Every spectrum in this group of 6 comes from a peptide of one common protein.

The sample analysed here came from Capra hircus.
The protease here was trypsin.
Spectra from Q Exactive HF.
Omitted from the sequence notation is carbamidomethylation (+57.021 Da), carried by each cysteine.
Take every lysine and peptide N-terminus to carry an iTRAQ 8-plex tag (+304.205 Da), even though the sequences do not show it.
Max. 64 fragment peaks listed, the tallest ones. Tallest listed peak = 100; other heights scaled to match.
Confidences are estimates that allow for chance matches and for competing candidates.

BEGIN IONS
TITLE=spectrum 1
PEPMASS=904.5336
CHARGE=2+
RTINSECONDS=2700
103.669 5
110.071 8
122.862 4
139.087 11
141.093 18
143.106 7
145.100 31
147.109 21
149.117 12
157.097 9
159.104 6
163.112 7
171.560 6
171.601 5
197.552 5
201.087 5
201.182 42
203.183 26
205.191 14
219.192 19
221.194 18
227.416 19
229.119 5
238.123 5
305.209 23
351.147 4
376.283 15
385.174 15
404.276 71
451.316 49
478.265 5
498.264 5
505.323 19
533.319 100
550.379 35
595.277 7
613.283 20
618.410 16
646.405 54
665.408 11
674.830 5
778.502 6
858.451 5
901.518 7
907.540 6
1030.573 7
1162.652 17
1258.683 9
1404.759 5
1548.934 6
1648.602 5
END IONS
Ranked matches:
* VELPSAELDVK (very high, 99%)
Marked peaks: 201.09 = internal AE | 305.21 = intact tag | 376.28 = a1 | 404.28 = b1 | 451.32 = y1 | 505.32 = a2 | 533.32 = b2 | 550.38 = y2 | 618.41 = a3 | 646.41 = b3 | 665.41 = y3 | 778.50 = y4 | 901.52 = b6 | 907.54 = y5 | 1030.57 = b7 | 1162.65 = y8 | 1258.68 = b9 | 1404.76 = y10

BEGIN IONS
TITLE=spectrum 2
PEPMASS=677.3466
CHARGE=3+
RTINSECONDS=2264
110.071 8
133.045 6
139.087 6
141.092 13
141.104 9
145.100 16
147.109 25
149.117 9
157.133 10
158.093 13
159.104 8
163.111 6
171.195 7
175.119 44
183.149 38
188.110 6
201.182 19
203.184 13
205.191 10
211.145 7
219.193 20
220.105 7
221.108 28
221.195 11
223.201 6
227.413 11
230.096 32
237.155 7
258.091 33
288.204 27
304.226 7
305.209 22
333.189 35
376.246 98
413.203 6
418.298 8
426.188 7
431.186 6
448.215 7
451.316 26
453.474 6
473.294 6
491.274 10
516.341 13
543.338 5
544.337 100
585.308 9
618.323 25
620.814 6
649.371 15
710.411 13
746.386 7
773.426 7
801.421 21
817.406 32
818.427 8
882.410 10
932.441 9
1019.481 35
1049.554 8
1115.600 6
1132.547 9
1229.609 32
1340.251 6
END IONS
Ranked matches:
* APAPCPLSDAQGLDSAR (very high, 99%)
Marked peaks: 158.09 = y1-17 | 175.12 = y1 | 183.15 = internal PL-28 | 211.15 = internal PL | 230.10 = internal PC-28 | 258.09 = internal PC | 333.19 = y3 | 376.25 = b1 | 413.20 = internal PLSD | 431.19 = y4-17 | 448.22 = y4 | 473.29 = b2 | 516.34 = a3 | 544.34 = b3 | 618.32 = y6 | 746.39 = y7 | 773.43 = a5 | 801.42 = b5 | 817.41 = y8 | 932.44 = y9 | 1019.48 = y10 | 1132.55 = y11 | 1229.61 = y12

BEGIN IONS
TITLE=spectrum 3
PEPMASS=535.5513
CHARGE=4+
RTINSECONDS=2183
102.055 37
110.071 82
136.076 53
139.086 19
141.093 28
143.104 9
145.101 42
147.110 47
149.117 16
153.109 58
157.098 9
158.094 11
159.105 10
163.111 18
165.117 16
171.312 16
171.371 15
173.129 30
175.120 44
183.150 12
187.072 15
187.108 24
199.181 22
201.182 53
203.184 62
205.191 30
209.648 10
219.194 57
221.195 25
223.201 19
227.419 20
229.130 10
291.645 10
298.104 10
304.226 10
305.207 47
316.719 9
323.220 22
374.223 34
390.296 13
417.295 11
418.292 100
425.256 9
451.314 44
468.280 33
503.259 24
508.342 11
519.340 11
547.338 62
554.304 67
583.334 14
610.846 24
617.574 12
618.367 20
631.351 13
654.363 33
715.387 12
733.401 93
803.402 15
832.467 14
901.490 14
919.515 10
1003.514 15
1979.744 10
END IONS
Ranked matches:
* LEADVSLGDKEGAAR (very high, 99%)
Marked peaks: 102.06 = imm. E | 158.09 = y1-17 | 175.12 = y1 | 229.13 = y2-17 | 390.30 = a1 | 418.29 = b1 | 468.28 = y6(2+) | 503.26 = y5 | 519.34 = a2 | 547.34 = b2 | 554.30 = y8(2+) | 610.85 = y9(2+) | 618.37 = b3 | 654.36 = y10(2+) | 715.39 = b4-18 | 733.40 = b4 | 832.47 = b5 | 901.49 = b6-18

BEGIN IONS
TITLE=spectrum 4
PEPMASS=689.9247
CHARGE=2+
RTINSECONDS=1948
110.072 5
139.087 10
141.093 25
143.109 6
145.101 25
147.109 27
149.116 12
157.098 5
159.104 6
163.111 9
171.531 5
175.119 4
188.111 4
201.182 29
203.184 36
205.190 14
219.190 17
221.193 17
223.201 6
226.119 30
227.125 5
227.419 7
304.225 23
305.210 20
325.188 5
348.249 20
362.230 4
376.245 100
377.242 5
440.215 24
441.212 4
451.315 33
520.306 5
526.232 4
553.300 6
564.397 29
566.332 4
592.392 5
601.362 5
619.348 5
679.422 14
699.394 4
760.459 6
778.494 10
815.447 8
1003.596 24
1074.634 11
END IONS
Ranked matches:
* APQVDIK (high, 95%)
Marked peaks: 305.21 = intact tag | 348.25 = a1 | 376.25 = b1 | 451.32 = y1 | 564.40 = y2 | 601.36 = b3 | 679.42 = y3 | 778.49 = y4 | 815.45 = b5 | 1003.60 = y6

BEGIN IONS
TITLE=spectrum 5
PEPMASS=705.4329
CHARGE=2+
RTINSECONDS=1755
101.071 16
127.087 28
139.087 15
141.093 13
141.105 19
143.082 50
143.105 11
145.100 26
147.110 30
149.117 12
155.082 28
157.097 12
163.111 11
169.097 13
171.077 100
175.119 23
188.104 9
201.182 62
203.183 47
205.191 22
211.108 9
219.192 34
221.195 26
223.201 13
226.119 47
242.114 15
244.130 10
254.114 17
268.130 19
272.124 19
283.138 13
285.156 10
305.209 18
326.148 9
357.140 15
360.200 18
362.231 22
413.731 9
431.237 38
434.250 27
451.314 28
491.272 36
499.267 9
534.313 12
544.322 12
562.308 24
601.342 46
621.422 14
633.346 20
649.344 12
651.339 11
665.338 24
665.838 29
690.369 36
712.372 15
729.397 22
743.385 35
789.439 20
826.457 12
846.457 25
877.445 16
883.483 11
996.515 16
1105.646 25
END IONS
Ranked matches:
* EGAAGVGIK (very high, 99%)
Marked peaks: 305.21 = intact tag | 434.25 = b1 | 451.31 = y1 | 491.27 = b2 | 534.31 = a3 | 562.31 = b3 | 621.42 = y3 | 633.35 = b4 | 690.37 = b5 | 789.44 = b6 | 846.46 = b7

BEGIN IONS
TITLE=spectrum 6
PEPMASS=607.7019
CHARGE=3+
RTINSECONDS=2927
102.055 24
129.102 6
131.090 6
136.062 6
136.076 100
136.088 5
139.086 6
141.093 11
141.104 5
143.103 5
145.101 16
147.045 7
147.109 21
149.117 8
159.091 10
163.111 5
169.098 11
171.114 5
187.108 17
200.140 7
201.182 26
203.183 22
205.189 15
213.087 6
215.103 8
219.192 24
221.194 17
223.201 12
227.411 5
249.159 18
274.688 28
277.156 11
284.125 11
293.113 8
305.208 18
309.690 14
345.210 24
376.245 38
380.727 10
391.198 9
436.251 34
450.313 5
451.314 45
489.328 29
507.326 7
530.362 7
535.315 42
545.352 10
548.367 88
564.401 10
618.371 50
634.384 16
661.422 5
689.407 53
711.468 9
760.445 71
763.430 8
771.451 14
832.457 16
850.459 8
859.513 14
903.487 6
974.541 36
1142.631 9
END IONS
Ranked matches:
* AIEAAVDVSLPK (very high, 99%)
Marked peaks: 102.06 = imm. E | 274.69 = y2(2+) | 305.21 = intact tag | 376.25 = b1 | 451.31 = y1 | 489.33 = b2 | 548.37 = y2 | 618.37 = b3 | 689.41 = b4 | 760.45 = b5 | 859.51 = b6 | 974.54 = b7 | 1142.63 = b9-18

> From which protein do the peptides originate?
AHNAK nucleoprotein 2 (AHNAK2, A0A452EAM6).